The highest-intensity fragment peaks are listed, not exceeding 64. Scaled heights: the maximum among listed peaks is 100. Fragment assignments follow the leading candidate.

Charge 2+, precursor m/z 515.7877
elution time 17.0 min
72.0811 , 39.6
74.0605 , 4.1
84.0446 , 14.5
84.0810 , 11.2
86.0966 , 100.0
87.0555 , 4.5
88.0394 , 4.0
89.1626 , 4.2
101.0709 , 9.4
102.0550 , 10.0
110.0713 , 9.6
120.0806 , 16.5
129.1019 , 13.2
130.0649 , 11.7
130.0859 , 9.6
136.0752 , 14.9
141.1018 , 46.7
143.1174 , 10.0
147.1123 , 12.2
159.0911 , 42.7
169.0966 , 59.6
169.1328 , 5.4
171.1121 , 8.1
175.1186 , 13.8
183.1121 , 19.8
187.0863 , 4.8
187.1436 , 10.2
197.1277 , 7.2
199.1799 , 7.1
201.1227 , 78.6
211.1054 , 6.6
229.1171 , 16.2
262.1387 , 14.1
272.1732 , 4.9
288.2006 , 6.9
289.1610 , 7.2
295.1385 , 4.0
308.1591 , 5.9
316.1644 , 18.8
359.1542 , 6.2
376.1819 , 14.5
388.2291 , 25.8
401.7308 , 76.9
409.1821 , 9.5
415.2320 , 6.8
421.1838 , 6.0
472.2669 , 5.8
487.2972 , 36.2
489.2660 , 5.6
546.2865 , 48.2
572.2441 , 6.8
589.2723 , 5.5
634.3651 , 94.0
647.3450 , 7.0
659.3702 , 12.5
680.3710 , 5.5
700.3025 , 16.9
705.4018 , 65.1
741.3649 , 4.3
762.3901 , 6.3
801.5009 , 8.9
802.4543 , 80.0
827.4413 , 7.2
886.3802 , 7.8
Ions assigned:
* 175.1186 = y1 +R
* 289.1610 = y2 +N
* 388.2291 = y3 +V
* 487.2972 = y4 +V
* 634.3651 = y5 +F
* 705.4018 = y6 +A
* 802.4543 = y7 +P
* 401.7308 = y7(2+)
* 229.1171 = b2 +EV
* 211.1054 = b2-H2O
* 308.1591 = b3-H2O
* 102.0550 = a1
* 201.1227 = a2
* 141.1018 = internal PA-CO
* 169.0966 = internal PA
* 169.1328 = internal VP-CO
* 197.1277 = internal VP
* 316.1644 = internal PAF
* 415.2320 = internal VPAF
* 72.0811 = immonium V
* 84.0446 = immonium E-H2O
* 87.0555 = immonium N
* 120.0806 = immonium F
Peptide candidates: {"EVPAFVVNR": 0.99}
Mods: none
Molecular formula: C47H75N13O13
Theoretical neutral mass: 1029.5607 Da
Share of listed intensity explained: 59%
Bonds covered: 7 of 8
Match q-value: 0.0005
Stretches of unproven order: E1-V2

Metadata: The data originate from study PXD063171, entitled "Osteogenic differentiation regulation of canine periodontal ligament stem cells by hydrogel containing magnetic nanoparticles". Sample source (organism): Canis lupus lupus. The sample: material: periodontal ligament stem cells. For digestion, trypsin was used. Data were collected on Q Exactive.